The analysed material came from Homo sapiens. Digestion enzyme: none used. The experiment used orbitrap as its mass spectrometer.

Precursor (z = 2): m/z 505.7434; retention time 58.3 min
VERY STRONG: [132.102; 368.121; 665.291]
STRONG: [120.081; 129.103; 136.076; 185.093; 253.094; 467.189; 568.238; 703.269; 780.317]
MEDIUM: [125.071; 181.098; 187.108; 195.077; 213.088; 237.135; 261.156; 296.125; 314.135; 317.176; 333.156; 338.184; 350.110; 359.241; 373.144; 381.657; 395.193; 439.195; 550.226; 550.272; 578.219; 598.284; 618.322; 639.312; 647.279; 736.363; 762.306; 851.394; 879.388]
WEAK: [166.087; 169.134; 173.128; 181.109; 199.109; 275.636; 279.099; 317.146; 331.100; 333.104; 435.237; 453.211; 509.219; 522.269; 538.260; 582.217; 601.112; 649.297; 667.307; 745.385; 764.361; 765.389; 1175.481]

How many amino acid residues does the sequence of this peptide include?
Its length is 9 residues.

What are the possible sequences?
DPTVHDDVL (99%)

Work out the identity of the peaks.
132.102 [y1], 181.098 [int PT-H2O], 185.093 [a2], 195.077 [b2-H2O], 199.109 [int PT], 213.088 [b2], 237.135 [int VH], 253.094 [int HD], 275.636 [b5++], 296.125 [b3-H2O], 314.135 [b3], 338.184 [int TVH], 368.121 [int HDD], 381.657 [b7-H2O++], 395.193 [b4-H2O], 435.237 [int PTVH], 453.211 [int TVHD], 467.189 [int VHDD], 598.284 [y5], 647.279 [b6-H2O], 665.291 [b6], 762.306 [b7-H2O], 780.317 [b7], 851.394 [a8], 879.388 [b8]